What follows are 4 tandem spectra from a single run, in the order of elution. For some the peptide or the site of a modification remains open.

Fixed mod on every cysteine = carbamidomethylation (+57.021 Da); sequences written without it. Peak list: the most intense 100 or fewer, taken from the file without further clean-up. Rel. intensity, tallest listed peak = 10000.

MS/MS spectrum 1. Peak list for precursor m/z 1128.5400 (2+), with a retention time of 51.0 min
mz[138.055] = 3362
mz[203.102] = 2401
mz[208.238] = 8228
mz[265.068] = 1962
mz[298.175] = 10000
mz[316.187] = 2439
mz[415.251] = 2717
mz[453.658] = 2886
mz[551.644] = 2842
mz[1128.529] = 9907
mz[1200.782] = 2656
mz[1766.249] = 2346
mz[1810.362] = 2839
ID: TTIVSVEDWEKGANTSTTSSAA with an M+1 precursor (prob. 55%) or other (prob. 45%)
Measured neutral mass: 2255.065 Da (M+1 peak)
Peaks accounted for:
mz,ion
298.175,b3-H2O
415.251,b4
316.187,b3
203.102,b2

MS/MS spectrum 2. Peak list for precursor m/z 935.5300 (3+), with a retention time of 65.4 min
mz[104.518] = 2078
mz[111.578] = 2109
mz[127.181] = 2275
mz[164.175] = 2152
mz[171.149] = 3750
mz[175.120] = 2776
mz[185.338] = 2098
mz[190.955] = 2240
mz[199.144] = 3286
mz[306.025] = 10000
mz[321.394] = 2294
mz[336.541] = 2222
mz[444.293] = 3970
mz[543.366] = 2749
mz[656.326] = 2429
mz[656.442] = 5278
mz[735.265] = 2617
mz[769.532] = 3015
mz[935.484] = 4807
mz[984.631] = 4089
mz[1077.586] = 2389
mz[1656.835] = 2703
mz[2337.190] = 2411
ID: VVTSTDVAKYPLVESTESQILVGIVR with an M+1 precursor (prob. 90%)
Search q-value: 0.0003
Source protein: Chloride channel protein ClC-Kb (CLCNKB, P51801)
Measured neutral mass: 2803.568 Da (M+1 peak)
Peaks accounted for:
mz,ion
656.442,y6
984.631,y9
444.293,y4
171.149,a2
199.144,b2
769.532,y7
175.120,y1
543.366,y5

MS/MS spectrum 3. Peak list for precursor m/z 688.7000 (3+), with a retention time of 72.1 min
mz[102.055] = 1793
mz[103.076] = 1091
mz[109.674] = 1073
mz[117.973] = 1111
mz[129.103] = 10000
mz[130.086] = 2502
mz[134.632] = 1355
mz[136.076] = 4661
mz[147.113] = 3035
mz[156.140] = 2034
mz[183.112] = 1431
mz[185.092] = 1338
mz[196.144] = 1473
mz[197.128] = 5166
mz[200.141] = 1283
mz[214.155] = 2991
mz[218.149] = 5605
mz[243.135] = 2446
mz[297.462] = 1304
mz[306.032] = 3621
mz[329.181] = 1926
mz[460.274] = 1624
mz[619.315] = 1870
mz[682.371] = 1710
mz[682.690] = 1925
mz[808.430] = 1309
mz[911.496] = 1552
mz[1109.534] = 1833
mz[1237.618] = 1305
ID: QLLEQTLKDLEYELEAK with an M+1 precursor (prob. 70%) or Q(deam)LLEQTLKDLEYELEAK (prob. 15%) or QLLEQ(deam)TLKDLEYELEAK (prob. 5%)
A deamidated peptide is hard to tell from a heavier isotope of the unmodified one.
Source protein: Cingulin-like protein 1 (CGNL1, Q0VF96)
Measured neutral mass: 2063.078 Da (M+1 peak)
Peaks accounted for (first sequence):
mz,ion
129.103,y1-H2O
218.149,y2
136.076,imm Y
147.113,y1
214.155,a2
130.086,y1-NH3
243.135,internal-LE
329.181,y3-H2O
682.690,prec-NH3^3+
619.315,y10^2+
1109.534,y9
102.055,imm E
682.371,prec-H2O^3+
460.274,y4
1237.618,y10

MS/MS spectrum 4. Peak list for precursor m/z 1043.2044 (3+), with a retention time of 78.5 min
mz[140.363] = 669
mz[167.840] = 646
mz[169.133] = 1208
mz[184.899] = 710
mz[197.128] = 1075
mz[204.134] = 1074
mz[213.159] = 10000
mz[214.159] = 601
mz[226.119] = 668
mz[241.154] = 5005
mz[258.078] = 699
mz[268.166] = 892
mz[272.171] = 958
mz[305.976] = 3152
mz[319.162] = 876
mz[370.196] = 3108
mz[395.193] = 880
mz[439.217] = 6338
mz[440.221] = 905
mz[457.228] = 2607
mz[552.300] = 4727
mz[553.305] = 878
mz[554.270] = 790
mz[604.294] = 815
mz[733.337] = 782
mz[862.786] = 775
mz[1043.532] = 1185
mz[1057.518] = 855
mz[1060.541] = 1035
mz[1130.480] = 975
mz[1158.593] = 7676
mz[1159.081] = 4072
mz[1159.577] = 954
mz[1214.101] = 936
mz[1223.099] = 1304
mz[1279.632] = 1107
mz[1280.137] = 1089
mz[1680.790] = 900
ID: (+26)-TIESILEPVAQQISHLVIMHEEGEVDGK (prob. 40%) or other (prob. 60%)
Measured neutral mass: 3126.591 Da
Peaks accounted for:
mz,ion
213.159,a2
1158.593,y21^2+
439.217,b4-H2O
241.154,b2
552.300,b5-H2O
370.196,b3
457.228,b4
1223.099,y22^2+
169.133,internal-PV-CO
1279.632,y23^2+
1280.137,y23^2+ M+1
197.128,internal-PV
204.134,y2
1060.541,y19^2+
1130.480,y10
1214.101,y22-H2O^2+
440.221,b4-H2O M+1
268.166,internal-PVA
553.305,b5-H2O M+1
319.162,y3
604.294,y6
733.337,y7

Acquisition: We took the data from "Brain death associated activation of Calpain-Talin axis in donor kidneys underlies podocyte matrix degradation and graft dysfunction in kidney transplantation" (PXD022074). Biological source: Homo sapiens. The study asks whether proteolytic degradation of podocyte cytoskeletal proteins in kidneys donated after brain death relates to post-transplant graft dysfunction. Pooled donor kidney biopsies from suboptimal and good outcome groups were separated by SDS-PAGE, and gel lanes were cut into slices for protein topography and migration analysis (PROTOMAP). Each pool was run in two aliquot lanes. Experimental condition: run type: fraction series; material: kidney cortex biopsy, pooled; fraction: gel slice 06. The protease used was trypsin. MS/MS acquired on Q Exactive HF.